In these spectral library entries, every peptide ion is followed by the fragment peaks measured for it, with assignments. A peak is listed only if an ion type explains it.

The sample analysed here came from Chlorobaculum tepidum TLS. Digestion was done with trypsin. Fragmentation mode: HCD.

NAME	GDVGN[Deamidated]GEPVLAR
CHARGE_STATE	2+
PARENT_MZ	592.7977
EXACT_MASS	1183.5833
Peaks
m/z:187.071 i:0.05 assignment:internal GE | m/z:230.079 i:0.08 assignment:internal GN[Deamidated]G | m/z:244.128 i:0.04 assignment:a3 | m/z:246.156 i:0.08 assignment:y2 |
m/z:272.124 i:0.09 assignment:b3 | m/z:329.146 i:0.05 assignment:b4 | m/z:342.213 i:0.04 assignment:y3-NH3 | m/z:359.120 i:0.06 assignment:internal GN[Deamidated]GE |
m/z:359.241 i:0.06 assignment:y3 | m/z:555.361 i:0.78 assignment:y5 | m/z:684.404 i:0.07 assignment:y6 | m/z:741.425 i:0.47 assignment:y7 |
m/z:856.451 i:0.29 assignment:y8 | m/z:895.463 i:0.08 assignment:y9-H2O | m/z:913.473 i:1.00 assignment:y9
Confidence: very strong, 99%

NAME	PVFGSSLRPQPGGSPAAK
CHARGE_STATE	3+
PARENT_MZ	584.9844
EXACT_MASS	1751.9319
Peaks
m/z:185.092 i:0.04 assignment:internal SP | m/z:197.128 i:0.49 assignment:b2 | m/z:218.149 i:0.24 assignment:y2 | m/z:240.134 i:0.07 assignment:internal PAA |
m/z:289.188 i:0.06 assignment:y3 | m/z:299.136 i:0.06 assignment:internal PGGS | m/z:386.239 i:0.23 assignment:y4 | m/z:473.272 i:0.06 assignment:y5 |
m/z:633.350 i:0.05 assignment:y13 2+ | m/z:676.869 i:0.07 assignment:y14 2+ | m/z:684.366 i:0.17 assignment:y8 | m/z:705.378 i:0.44 assignment:y15 2+ |
m/z:770.403 i:0.06 assignment:y16-NH3 2+ | m/z:778.912 i:1.00 assignment:y16 2+ | m/z:828.445 i:0.17 assignment:y17 2+ | m/z:828.947 i:0.22 assignment:y17 2+ iso1 |
m/z:909.477 i:0.14 assignment:y10
Confidence: very strong, 99%

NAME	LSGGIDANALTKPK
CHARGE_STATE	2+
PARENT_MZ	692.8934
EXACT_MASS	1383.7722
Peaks
m/z:183.113 i:0.17 assignment:b2-H2O | m/z:201.123 i:0.16 assignment:b2 | m/z:202.082 i:0.24 assignment:internal SGG | m/z:226.155 i:0.19 assignment:y2-H2O |
m/z:230.149 i:0.20 assignment:a3 | m/z:240.134 i:0.17 assignment:b3-H2O | m/z:244.165 i:0.67 assignment:y2 | m/z:287.171 i:0.27 assignment:a4 |
m/z:315.166 i:0.38 assignment:b4 | m/z:372.261 i:0.25 assignment:y3 | m/z:473.307 i:0.19 assignment:y4 | m/z:564.327 i:0.16 assignment:y11 2+ |
m/z:586.392 i:0.32 assignment:y5 | m/z:592.835 i:0.33 assignment:y12 2+ | m/z:636.350 i:0.43 assignment:y13 2+ | m/z:657.426 i:0.21 assignment:y6 |
m/z:771.476 i:0.19 assignment:y7 | m/z:842.508 i:0.36 assignment:y8 | m/z:957.538 i:1.00 assignment:y9 | m/z:1127.638 i:0.17 assignment:y11 |
m/z:1184.662 i:0.51 assignment:y12 | m/z:1271.697 i:0.38 assignment:y13
Confidence: very strong, 99%

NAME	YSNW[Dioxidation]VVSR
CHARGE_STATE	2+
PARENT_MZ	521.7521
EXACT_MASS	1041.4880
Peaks
m/z:223.108 i:0.33 assignment:a2 | m/z:245.124 i:0.06 assignment:y2-NH3 | m/z:251.102 i:0.16 assignment:b2 | m/z:262.151 i:0.20 assignment:y2 |
m/z:333.119 i:0.08 assignment:internal NW[Dioxidation] | m/z:361.220 i:0.29 assignment:y3 | m/z:432.188 i:0.07 assignment:internal NW[Dioxidation]V | m/z:460.288 i:0.26 assignment:y4 |
m/z:661.329 i:0.13 assignment:y5-NH3 | m/z:678.357 i:0.18 assignment:y5 | m/z:792.398 i:0.67 assignment:y6 | m/z:861.420 i:0.09 assignment:y7-H2O |
m/z:862.405 i:0.11 assignment:y7-NH3 | m/z:879.430 i:1.00 assignment:y7
Confidence: strong, 90%

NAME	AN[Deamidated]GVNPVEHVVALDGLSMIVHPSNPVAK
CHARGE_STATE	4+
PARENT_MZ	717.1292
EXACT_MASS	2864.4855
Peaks
m/z:187.071 i:0.28 assignment:b2 | m/z:201.123 i:0.14 assignment:y2-NH3 | m/z:218.150 i:0.18 assignment:y2 | m/z:219.080 i:0.15 assignment:internal SM |
m/z:237.135 i:0.12 assignment:internal HV | m/z:244.093 i:0.38 assignment:b3 | m/z:315.167 i:0.24 assignment:a4 | m/z:343.161 i:0.12 assignment:b4 |
m/z:414.271 i:0.20 assignment:y4 | m/z:425.233 i:0.12 assignment:y8 2+ | m/z:562.301 i:0.15 assignment:internal PVEHV | m/z:712.399 i:1.00 assignment:y7 |
m/z:782.912 i:0.20 assignment:y15 2+ | m/z:803.771 i:0.15 assignment:y23 3+ | m/z:831.447 i:0.14 assignment:y8-H2O | m/z:849.459 i:0.53 assignment:y8 |
m/z:874.974 i:0.22 assignment:y17 2+ | m/z:924.503 i:0.14 assignment:y18 2+ | m/z:948.527 i:0.32 assignment:y9 | m/z:1061.611 i:0.20 assignment:y10 |
m/z:1279.683 i:0.11 assignment:y12
Confidence: strong, 95%

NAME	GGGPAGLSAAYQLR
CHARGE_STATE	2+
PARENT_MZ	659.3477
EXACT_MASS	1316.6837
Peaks
m/z:201.123 i:0.07 assignment:internal LS | m/z:212.103 i:0.06 assignment:internal GGP | m/z:226.118 i:0.18 assignment:internal GPA | m/z:269.124 i:0.08 assignment:b4 |
m/z:271.176 i:0.05 assignment:y2-NH3 | m/z:283.140 i:0.06 assignment:internal GGPA | m/z:288.203 i:0.05 assignment:y2 | m/z:312.167 i:0.09 assignment:a5 |
m/z:340.161 i:0.08 assignment:b5 | m/z:369.189 i:0.06 assignment:a6 | m/z:379.172 i:0.06 assignment:b6-H2O | m/z:397.183 i:0.11 assignment:b6 |
m/z:416.262 i:0.05 assignment:y3 | m/z:492.256 i:0.09 assignment:b7-H2O | m/z:573.817 i:0.05 assignment:y11 2+ | m/z:579.324 i:0.14 assignment:y4 |
m/z:650.362 i:0.18 assignment:y5 | m/z:721.399 i:0.27 assignment:y6 | m/z:808.431 i:1.00 assignment:y7 | m/z:921.515 i:0.33 assignment:y8 |
m/z:961.518 i:0.04 assignment:y9-NH3 | m/z:978.537 i:0.75 assignment:y9 | m/z:1049.573 i:0.20 assignment:y10
Confidence: very strong, 99%